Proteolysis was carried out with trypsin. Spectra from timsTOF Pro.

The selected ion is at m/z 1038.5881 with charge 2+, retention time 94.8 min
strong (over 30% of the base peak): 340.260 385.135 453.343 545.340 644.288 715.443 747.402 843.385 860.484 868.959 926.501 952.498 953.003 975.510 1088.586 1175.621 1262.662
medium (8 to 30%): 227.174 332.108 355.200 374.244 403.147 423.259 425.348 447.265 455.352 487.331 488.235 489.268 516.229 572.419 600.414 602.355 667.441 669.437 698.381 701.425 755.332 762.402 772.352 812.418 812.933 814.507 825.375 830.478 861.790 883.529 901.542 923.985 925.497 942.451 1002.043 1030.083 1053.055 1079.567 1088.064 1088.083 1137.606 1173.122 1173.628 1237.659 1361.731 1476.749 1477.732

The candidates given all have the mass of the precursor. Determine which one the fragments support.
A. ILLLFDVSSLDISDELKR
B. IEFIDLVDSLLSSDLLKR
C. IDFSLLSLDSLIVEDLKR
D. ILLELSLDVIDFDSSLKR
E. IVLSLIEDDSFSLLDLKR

Select A (ILLLFDVSSLDISDELKR). Matches (b and y ions) = 19 for A, 1 for B, 0 for C, 4 for D and 1 for E.

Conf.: 0.99
Fragment annotation:
| m/z | ion |
|---|---|
| 227.174 | b2 |
| 340.260 | b3 |
| 374.244 | internal-LLF |
| 425.348 | a4 |
| 453.343 | b4 |
| 487.331 | internal-LLLF |
| 489.268 | internal-LLFD |
| 545.340 | y4 |
| 572.419 | a5 |
| 600.414 | b5 |
| 715.443 | b6 |
| 747.402 | y6 |
| 812.418 | y14^2 |
| 814.507 | b7 |
| 860.484 | y7 |
| 868.959 | y15^2 |
| 883.529 | b8-H2O |
| 901.542 | b8 |
| 925.497 | y16^2 |
| 975.510 | y8 |
| 1030.083 | parent-NH3^2 |
| 1088.586 | y9 |
| 1175.621 | y10 |
| 1262.662 | y11 |
| 1361.731 | y12 |
| 1476.749 | y13 |
Looks chimeric with: DESALQQAVATVGPISVAIDAGHTSFQLYK [z=3] - b3 332.108, b4 403.147, y3 423.259, b5 516.229, b6 644.288, b7 772.352, b8 843.385, b9 942.451